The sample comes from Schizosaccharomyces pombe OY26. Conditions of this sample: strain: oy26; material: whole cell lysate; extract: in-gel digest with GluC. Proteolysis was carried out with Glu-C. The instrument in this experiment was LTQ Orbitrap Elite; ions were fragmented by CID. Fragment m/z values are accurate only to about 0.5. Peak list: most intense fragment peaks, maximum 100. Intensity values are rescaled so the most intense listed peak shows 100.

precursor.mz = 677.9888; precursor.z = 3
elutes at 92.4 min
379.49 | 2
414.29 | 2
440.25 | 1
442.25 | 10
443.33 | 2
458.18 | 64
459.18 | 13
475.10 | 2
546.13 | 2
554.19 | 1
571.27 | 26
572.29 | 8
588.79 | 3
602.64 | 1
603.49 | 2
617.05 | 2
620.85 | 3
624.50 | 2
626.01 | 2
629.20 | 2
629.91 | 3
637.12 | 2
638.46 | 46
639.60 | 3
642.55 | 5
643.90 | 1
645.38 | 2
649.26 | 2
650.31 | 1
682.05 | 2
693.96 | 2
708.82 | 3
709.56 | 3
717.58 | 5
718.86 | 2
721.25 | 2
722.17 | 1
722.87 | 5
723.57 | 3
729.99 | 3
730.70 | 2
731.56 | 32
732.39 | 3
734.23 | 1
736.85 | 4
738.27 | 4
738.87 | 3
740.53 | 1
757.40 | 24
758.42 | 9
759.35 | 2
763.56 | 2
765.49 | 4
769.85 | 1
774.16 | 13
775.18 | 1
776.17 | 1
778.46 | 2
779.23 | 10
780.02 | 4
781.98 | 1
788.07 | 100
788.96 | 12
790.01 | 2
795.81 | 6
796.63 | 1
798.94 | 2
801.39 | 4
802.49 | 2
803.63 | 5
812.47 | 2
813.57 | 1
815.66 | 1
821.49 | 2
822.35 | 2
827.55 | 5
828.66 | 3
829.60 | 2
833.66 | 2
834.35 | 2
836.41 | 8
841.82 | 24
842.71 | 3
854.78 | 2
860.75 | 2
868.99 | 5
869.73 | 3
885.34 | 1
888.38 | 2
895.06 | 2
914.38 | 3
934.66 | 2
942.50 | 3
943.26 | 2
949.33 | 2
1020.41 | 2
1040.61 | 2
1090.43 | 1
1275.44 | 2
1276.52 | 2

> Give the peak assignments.
458.18 y4 | 571.27 y5 | 757.40 y6 | 942.50 y8 | 795.81 y14++ | 442.25 b3 | 801.39 b6 | 638.46 b11++ | 731.56 b12++ | 788.07 b13++ | 914.38 b15++ | 779.23 b13-H2O++ or b13-NH3++ | 836.41 b14++ or y15-H2O++ | 443.33 b3 M+1 | 459.18 y4 M+1 | 572.29 y5 M+1 | 758.42 y6 M+1 | 802.49 b6 M+1

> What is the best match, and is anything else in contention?
RWVPMMSSDNAWLPRGE, 99%